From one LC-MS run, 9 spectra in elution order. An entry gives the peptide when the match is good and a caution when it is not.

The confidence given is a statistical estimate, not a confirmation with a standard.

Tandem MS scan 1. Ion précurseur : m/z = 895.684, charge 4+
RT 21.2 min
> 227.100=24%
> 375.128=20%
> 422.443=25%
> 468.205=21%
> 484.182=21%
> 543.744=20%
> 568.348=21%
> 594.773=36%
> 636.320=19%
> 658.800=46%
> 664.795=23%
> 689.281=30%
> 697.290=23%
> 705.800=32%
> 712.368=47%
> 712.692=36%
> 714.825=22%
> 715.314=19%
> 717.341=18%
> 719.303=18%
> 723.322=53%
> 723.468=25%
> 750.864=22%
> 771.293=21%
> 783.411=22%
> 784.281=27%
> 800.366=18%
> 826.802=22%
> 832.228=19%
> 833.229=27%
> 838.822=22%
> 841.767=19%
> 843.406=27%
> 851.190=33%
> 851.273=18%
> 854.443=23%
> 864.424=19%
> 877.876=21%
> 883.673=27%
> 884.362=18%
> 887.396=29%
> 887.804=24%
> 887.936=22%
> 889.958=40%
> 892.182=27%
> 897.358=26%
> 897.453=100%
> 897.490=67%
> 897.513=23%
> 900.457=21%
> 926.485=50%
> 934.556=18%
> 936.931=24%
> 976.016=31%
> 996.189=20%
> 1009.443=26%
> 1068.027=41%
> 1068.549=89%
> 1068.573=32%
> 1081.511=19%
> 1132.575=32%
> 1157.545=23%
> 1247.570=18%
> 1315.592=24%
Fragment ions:
  934.556 y(8)
  854.443 y(17) 2+
  889.958 y(18) 2+
  976.016 y(20) 2+
  712.368 y(22) 3+
  1132.575 y(23) 2+
  843.406 b(7)
  594.773 b(10) 2+
  658.800 b(11) 2+
  723.322 b(12) 2+
  936.931 b(17) 2+
Hits:
1. FRPENQATEN(+0.98)QEPSTAASGPASAATMKPHPTVQK (prob. 30%)
2. FRPEN(+0.98)QATENQEPSTAASGPASAATMKPHPTVQK (prob. 5%)
Too few site-determining ions to place the modification firmly.
Observed mass: 3578.707 Da

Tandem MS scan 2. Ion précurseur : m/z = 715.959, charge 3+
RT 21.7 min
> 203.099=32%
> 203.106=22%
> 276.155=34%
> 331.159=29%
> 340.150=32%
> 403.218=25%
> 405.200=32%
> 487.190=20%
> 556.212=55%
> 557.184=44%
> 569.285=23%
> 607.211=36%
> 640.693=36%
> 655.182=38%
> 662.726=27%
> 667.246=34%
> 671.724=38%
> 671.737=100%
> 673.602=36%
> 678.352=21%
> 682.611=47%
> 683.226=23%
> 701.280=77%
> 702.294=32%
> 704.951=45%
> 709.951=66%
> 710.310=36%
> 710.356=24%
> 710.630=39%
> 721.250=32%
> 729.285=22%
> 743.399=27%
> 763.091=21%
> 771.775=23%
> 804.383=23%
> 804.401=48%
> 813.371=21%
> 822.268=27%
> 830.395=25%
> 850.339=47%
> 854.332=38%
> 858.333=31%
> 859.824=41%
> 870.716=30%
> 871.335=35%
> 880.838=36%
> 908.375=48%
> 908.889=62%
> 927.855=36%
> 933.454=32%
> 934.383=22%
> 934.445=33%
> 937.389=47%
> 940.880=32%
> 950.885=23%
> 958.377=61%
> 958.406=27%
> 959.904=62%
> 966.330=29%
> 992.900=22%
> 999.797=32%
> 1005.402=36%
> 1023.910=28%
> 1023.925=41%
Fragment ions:
  276.155 y(2)
  405.200 y(3)
  203.106 y(3) 2+
  804.401 y(7)
  933.454 y(8)
  710.310 y(12) 2+
  858.333 y(14) 2+
  958.406 y(16) 2+
  871.335 b(15) 2+
  709.951 precursor-H2O 3+
Hits:
1. TETVEEPMEEEEAAKEEK plus a calcium ion in place of two protons (+37.947 Da), site not determined (prob. 40%)
Observed mass: 2144.855 Da

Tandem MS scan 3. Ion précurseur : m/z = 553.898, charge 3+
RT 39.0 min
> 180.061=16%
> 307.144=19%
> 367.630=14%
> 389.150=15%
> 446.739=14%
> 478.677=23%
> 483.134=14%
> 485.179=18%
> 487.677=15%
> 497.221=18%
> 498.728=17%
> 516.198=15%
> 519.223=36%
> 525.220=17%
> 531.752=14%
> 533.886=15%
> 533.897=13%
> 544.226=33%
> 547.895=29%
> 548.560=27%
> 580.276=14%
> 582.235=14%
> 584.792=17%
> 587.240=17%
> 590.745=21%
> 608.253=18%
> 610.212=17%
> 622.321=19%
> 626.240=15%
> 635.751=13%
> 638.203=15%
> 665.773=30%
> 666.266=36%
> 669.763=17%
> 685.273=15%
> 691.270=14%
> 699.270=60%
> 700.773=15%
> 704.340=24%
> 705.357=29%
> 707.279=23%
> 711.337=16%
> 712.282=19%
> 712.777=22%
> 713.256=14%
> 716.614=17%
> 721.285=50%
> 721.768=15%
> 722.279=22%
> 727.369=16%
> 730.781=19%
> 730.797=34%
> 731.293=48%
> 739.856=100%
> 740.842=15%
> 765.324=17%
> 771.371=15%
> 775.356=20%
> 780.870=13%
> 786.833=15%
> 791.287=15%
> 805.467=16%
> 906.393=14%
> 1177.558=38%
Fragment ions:
  704.340 y(6)
  906.393 y(8)
  497.221 y(9) 2+
  1177.558 y(11)
  665.773 y(12) 2+
  786.833 y(14) 2+
  483.134 b(4)
  669.763 b(13) 2+
  580.276 y(11)-H2O 2+
  721.285 y(13)-H2O 2+
  721.768 y(13)-NH3 2+
  547.895 precursor-H2O 3+
Hits:
1. SLEDALSSDTSGHFR and a calcium ion in place of two protons (+37.947 Da), position not fixed by the fragments (prob. 90%)
Observed mass: 1658.672 Da

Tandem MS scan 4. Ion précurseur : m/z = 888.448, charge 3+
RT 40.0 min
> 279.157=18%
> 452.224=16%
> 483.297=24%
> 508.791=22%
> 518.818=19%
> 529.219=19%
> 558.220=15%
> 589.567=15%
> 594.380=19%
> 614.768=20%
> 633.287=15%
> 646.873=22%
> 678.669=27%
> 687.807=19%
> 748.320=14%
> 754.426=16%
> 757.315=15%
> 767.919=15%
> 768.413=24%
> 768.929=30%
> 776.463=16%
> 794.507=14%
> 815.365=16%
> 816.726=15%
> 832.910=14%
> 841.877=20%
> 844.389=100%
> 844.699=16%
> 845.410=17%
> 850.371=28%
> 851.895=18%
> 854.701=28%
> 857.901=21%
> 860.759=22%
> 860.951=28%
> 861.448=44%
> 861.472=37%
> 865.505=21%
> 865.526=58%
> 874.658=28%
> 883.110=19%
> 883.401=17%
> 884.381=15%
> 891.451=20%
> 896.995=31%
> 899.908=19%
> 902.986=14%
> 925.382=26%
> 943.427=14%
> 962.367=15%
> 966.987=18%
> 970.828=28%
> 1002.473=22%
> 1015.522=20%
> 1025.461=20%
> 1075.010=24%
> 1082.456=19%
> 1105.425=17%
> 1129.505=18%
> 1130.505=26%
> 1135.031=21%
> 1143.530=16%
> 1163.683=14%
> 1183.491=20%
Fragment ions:
  844.389 y(7)
  1129.505 y(10)
  850.371 y(15) 2+
  899.908 y(16) 2+
  594.380 b(5)
  865.526 b(8)
  1163.683 b(11)
  646.873 b(12) 2+
  767.919 b(14) 2+
  860.951 b(16) 2+
  841.877 y(15)-NH3 2+
  776.463 b(7)-H2O
  861.448 b(16) 2+ iso1
  1130.505 y(10) iso1
Hits:
1. VLRPQVTAVAQQ(+0.98)NQGEVPEPQDMK (prob. 35%)
2. VLRPQVTAVAQQN(+0.98)QGEVPEPQDMK (prob. 30%)
3. VLRPQVTAVAQQNQ(+0.98)GEVPEPQDMK (prob. 10%)
Too few site-determining ions to place the modification firmly.
Observed mass: 2662.322 Da

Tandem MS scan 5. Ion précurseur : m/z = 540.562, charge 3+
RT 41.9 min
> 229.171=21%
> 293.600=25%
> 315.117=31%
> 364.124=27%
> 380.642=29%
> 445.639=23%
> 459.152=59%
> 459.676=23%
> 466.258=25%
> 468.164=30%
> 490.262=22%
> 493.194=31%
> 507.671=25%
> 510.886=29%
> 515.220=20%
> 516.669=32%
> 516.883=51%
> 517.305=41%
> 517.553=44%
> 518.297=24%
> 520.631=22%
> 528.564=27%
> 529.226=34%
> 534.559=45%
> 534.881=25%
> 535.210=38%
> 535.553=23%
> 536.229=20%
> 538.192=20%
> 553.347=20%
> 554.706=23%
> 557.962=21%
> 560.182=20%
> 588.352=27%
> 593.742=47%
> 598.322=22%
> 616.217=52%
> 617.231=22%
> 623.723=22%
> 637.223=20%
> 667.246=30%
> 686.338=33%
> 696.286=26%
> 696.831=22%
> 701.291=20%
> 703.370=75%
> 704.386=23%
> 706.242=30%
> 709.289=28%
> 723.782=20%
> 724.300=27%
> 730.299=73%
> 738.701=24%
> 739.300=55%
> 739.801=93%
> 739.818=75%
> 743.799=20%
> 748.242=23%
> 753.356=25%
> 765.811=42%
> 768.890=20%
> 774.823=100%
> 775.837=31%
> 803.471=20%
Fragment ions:
  517.305 y(4)
  588.352 y(5)
  703.370 y(6)
  593.742 y(10) 2+
  739.300 y(13) 2+
  774.823 y(14) 2+
  516.883 y(14) 3+
  686.338 y(6)-NH3
  730.299 y(13)-H2O 2+
  765.811 y(14)-H2O 2+
  534.559 precursor-H2O 3+
  534.881 precursor-NH3 3+
  739.801 y(13) 2+ iso1
Hits:
1. AASGFNAMEDAQTLR and a calcium ion in place of two protons (+37.947 Da), position not fixed by the fragments (prob. 40%)
Observed mass: 1618.664 Da

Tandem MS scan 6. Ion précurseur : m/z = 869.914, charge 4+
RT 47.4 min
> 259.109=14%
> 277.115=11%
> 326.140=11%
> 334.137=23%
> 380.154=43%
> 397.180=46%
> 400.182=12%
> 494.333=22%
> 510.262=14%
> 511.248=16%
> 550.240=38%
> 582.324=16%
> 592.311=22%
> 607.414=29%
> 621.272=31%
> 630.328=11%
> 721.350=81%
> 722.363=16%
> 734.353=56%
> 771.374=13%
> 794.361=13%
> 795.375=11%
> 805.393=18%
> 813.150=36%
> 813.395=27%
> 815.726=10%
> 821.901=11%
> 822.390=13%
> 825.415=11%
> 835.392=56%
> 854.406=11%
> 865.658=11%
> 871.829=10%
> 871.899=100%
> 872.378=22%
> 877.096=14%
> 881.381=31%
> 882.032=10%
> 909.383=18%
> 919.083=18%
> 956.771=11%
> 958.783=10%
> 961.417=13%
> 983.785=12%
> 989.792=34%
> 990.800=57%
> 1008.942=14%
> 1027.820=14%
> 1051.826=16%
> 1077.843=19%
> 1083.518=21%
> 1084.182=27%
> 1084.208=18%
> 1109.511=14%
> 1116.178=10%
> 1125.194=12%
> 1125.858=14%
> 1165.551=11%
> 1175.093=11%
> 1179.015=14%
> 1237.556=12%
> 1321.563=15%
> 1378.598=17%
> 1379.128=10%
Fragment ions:
  550.240 y(4)
  621.272 y(5)
  734.353 y(6)
  805.393 y(7)
  1378.598 y(13)
  961.417 y(17) 2+
  1179.015 y(21) 2+
  1321.563 y(24) 2+
  881.381 y(24) 3+
  919.083 y(25) 3+
  956.771 y(26) 3+
  989.792 y(27) 3+
  1083.518 y(30) 3+
  326.140 b(3)
  397.180 b(4)
  510.262 b(5)
  380.154 b(4)-NH3
  592.311 b(6)-NH3
  865.658 precursor-NH3 4+
  494.333 int. PAIVI
  607.414 int. PAIVII
Hits:
1. NNPAIVIIGNNGQIHYDHQN(+0.98)DGASQALASC(+57.02)QR (prob. 75%)
2. NNPAIVIIGNNGQIHYDHQNDGASQ(+0.98)ALASC(+57.02)QR (prob. 10%)
Too few site-determining ions to place the modification firmly.
Observed mass: 3475.627 Da

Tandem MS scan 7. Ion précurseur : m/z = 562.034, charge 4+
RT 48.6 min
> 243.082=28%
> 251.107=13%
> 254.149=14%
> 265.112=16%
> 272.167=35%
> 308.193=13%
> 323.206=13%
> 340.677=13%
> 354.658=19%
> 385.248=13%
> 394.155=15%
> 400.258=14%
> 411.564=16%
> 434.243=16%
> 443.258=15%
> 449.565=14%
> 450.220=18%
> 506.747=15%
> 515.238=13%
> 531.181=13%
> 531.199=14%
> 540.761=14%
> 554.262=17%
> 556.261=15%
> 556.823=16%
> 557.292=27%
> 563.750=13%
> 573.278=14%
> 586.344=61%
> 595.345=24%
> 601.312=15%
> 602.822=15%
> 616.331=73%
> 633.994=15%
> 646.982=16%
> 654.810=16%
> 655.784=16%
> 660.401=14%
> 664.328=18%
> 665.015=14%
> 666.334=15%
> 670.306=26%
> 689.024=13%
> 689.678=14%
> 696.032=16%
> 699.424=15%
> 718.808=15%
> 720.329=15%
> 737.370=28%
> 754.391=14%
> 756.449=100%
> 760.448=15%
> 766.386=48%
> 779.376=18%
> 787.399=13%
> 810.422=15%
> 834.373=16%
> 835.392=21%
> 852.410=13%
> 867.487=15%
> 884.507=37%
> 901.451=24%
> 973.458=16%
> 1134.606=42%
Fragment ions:
  272.167 y(2)
  586.344 y(4)
  699.424 y(5)
  756.449 y(6)
  884.507 y(7)
  1134.606 y(9)
  616.331 y(10) 2+
  787.399 y(13) 2+
  901.451 y(15) 2+
  601.312 y(15) 3+
  556.261 b(9) 2+
  867.487 y(7)-NH3
  434.243 y(7)-NH3 2+
  323.206 int. KPP
  554.262 int. PPMID
Hits:
1. W(+31.99)KPPMIDNPSYQGIWKPR (prob. 80%)
Observed mass: 2244.107 Da

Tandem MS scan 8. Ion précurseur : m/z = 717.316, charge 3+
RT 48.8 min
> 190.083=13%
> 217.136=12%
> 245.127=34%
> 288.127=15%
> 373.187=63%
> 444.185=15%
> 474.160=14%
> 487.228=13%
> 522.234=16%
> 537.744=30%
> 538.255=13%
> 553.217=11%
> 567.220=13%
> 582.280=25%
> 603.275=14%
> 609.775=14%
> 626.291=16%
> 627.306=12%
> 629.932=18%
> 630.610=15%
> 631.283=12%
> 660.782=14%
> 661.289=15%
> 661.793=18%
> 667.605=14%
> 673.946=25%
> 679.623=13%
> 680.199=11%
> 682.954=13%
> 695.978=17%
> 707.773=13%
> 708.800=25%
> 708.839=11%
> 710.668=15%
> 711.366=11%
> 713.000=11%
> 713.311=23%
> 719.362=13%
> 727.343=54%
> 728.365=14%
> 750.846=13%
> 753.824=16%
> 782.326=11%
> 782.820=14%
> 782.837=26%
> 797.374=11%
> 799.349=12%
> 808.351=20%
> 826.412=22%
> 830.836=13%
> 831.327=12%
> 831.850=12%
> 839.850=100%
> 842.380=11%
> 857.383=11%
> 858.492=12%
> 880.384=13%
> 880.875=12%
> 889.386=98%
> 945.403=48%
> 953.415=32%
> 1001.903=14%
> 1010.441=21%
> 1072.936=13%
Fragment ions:
  626.291 y(5)
  727.343 y(6)
  826.412 y(7)
  487.228 y(8) 2+
  537.744 y(9) 2+
  603.275 y(10) 2+
  660.782 y(11) 2+
  753.824 y(12) 2+
  782.326 y(13) 2+
  839.850 y(14) 2+
  889.386 y(15) 2+
  953.415 y(16) 2+
  679.623 y(17) 3+
  245.127 b(2)
  373.187 b(3)
  945.403 b(8)
  830.836 y(14)-H2O 2+
  831.327 y(14)-NH3 2+
  857.383 y(15)-CH4SO 2+
  880.384 y(15)-H2O 2+
  880.875 y(15)-NH3 2+
  1010.441 y(17)-NH3 2+
  217.136 a(2)
  695.978 precursor-CH4SO 3+
  474.160 int. N(+0.98)GWD
  661.289 y(11) 2+ iso1
  661.793 y(11) 2+ iso2
Hits:
1. IMQVN(+0.98)GWDMTM(+15.99)VTHDQAR (prob. 80%)
2. IMQVN(+0.98)GWDM(+15.99)TMVTHDQAR (prob. 15%)
Too few site-determining ions to place the modification firmly.
Observed mass: 2148.926 Da

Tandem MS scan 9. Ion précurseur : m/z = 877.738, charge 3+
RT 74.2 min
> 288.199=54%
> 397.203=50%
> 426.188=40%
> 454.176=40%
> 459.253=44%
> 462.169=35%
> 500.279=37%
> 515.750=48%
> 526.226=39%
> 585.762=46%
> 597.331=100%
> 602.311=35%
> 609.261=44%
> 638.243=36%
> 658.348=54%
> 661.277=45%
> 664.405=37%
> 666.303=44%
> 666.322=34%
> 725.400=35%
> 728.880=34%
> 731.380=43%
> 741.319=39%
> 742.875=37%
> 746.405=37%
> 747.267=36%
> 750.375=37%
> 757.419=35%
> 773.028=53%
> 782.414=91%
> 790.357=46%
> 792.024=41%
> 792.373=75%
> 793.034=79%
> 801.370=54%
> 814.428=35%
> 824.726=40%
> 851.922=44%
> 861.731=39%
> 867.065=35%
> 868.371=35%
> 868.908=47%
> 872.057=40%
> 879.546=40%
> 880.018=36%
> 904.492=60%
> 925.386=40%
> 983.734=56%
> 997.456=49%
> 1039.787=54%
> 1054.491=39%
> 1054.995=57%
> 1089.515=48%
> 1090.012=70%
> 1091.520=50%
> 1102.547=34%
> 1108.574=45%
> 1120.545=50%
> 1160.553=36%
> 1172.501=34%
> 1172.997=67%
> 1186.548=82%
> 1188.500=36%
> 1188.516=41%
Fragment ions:
  288.199 y(2)
  500.279 y(4)
  597.331 y(5)
  725.400 y(7)
  782.414 y(8)
  1188.516 y(11)
  997.456 y(18) 2+
  1089.515 y(20) 2+
  1186.548 y(22) 2+
  609.261 b(11) 2+
  925.386 b(16) 2+
  1172.501 b(22) 2+
  585.762 y(11)-H2O 2+
  872.057 precursor-NH3 3+
  1090.012 y(20) 2+ iso1
  1172.997 b(22) 2+ iso1
Hits:
1. C(+57.02)VGHALEVEEALLC(+57.02)MDGAGPPDLR + a sodium ion in place of a proton (+21.982 Da) (site open) (prob. 40%)
Observed mass: 2630.192 Da

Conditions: The biological source of the sample is Homo sapiens. Conditions of this sample: material: esophagogastric junction tissue. Proteins were digested with trypsin. Instrument = autoflex.